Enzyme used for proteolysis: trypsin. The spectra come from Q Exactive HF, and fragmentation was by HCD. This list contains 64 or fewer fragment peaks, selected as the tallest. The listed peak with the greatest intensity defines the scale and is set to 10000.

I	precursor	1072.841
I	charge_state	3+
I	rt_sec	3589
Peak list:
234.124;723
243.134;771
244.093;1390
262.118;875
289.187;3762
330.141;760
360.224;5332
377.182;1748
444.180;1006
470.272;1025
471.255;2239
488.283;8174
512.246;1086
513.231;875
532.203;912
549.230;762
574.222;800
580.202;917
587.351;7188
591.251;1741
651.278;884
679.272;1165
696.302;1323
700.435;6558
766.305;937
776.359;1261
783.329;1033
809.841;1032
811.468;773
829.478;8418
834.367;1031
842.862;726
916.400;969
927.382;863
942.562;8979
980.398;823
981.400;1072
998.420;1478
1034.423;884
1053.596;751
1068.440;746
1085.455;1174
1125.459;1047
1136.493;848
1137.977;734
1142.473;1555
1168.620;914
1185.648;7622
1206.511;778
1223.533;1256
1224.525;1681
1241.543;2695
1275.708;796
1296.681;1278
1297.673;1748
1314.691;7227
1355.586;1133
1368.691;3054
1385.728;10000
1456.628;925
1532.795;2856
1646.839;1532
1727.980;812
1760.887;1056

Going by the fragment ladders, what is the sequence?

The neutral mass of the precursor (m/z 1072.841, 3+) is 3215.501 Da.

Take water plus a proton (19.018) as the start and read the y series from the C-terminus:
y? 289.187: +270.169 = a gap of unknown composition
y? 360.224: +71.037 = A
y? 488.283: +128.059 = Q
y? 587.351: +99.068 = V
y? 700.435: +113.084 = L/I
y? 829.478: +129.043 = E
y? 942.562: +113.084 = L/I
y? 1185.648: +243.086 = maybe D + Q, or E + N, or G + W; order not shown
y? 1314.691: +129.043 = E
y? 1385.728: +71.037 = A
y? 1532.795: +147.067 = F
y? 1646.839: +114.044 = N
y? 1760.887: +114.048 = N
MH+ exceeds the last y ion by 1455.62, corresponding to a gap of unknown composition

Series: b; read from: N-terminus; start: a proton (1.007):
b? 377.182: +376.175 = a gap of unknown composition
b? 549.230: +172.048 = maybe D + G; order not shown
b? 696.302: +147.072 = F
b? 783.329: +87.027 = S
b? 927.382: +144.053 = maybe G + S; order not shown
b? 998.420: +71.038 = A
b? 1085.455: +87.035 = S
b? 1142.473: +57.018 = G
b? 1241.543: +99.070 = V
b? 1355.586: +114.043 = N
b? 1456.628: +101.042 = T

The steps fix (376.175 Da)(172.048 Da)FS(144.053 Da)ASGVNTNNFAE(243.086 Da)LELVQA(270.169 Da), where a mass stands for residues that they leave open. Mass does not tell L from I, so L stands for either.

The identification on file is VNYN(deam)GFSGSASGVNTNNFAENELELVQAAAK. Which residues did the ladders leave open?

376.175: VNY, 376.175 by calculation
172.048: N(deam)G, 172.048 by calculation
144.053: GS, 144.053 by calculation
243.086: NE, 243.086 by calculation
270.169: AAK, 270.169 by calculation
Calculated mass 3215.501 Da; observed 3215.501 Da.

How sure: good
Assigned peaks:
m/z 234.124: internal-NF-CO
m/z 243.134: internal-EL
m/z 244.093: internal-EN
m/z 262.118: internal-NF
m/z 289.187: y3
m/z 330.141: internal-NTN
m/z 360.224: y4
m/z 377.182: b3
m/z 471.255: y5-NH3
m/z 488.283: y5
m/z 532.203: b5-NH3
m/z 549.230: b5
m/z 587.351: y6
m/z 679.272: b6-NH3
m/z 696.302: b6
m/z 700.435: y7
m/z 766.305: b7-NH3
m/z 783.329: b7
m/z 811.468: y8-H2O
m/z 829.478: y8
m/z 927.382: b9
m/z 942.562: y9
m/z 981.400: b10-NH3
m/z 998.420: b10
m/z 1053.596: y10-H2O
m/z 1085.455: b11
m/z 1142.473: b12
m/z 1168.620: y11-NH3
m/z 1185.648: y11
m/z 1223.533: b13-H2O
m/z 1224.525: b13-NH3
m/z 1241.543: b13
m/z 1296.681: y12-H2O
m/z 1297.673: y12-NH3
m/z 1314.691: y12
m/z 1355.586: b14
m/z 1368.691: y13-NH3
m/z 1385.728: y13
m/z 1456.628: b15
m/z 1532.795: y14
m/z 1646.839: y15
m/z 1760.887: y16